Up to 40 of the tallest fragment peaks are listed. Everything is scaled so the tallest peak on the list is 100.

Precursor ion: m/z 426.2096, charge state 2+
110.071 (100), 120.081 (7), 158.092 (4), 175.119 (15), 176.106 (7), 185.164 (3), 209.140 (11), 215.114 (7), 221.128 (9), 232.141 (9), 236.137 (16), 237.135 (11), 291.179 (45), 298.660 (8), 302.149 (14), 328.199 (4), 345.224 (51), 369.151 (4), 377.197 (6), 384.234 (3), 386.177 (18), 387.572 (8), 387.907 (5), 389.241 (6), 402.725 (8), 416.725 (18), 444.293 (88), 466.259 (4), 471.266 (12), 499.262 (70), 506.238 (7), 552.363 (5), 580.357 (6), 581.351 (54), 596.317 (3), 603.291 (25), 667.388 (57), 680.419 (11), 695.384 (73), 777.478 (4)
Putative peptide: FTPEAMR, fairly high
PTMs: none | Chemical formula: C37H58N10O11S | Precursor error: +4.6 ppm | Bond coverage: 4 of 6 | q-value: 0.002 | Protein match: Aldo/keto reductase (Amuc_1160, B2URA0) | Protein's organism: Akkermansia muciniphila | Neutral mass: 850.405 Da | Order taken from the database: F1-T2, A5-M6
Ion assignments: 120.081 = imm. F, 158.092 = y1-NH3+, 175.119 = y1+, 221.128 = a2+, 302.149 = y5++, 377.197 = y3+, 506.238 = y4+, 603.291 = y5+
Apparently also in the isolation window: DRNIPVHVIGR/3 at m/z 425.91, with 232.141 = y2+, 345.224 = y3+, 386.177 = b3+, 444.293 = y4+, 499.262 = b4+, 581.351 = y5+, 596.317 = b5+, 680.419 = y6+, 695.384 = b6+, 777.478 = y7+

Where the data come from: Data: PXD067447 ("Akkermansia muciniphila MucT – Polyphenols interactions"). Species sampled: Akkermansia muciniphila ATCC BAA-835. Sample conditions: strain: MucT (ATCC BAA-835); material: cells; medium: basal medium; treatment: vehicle control; time: 21 h. The proteins underwent trypsin digestion. Mass spectrometer Orbitrap Exploris 480, fragmentation HCD.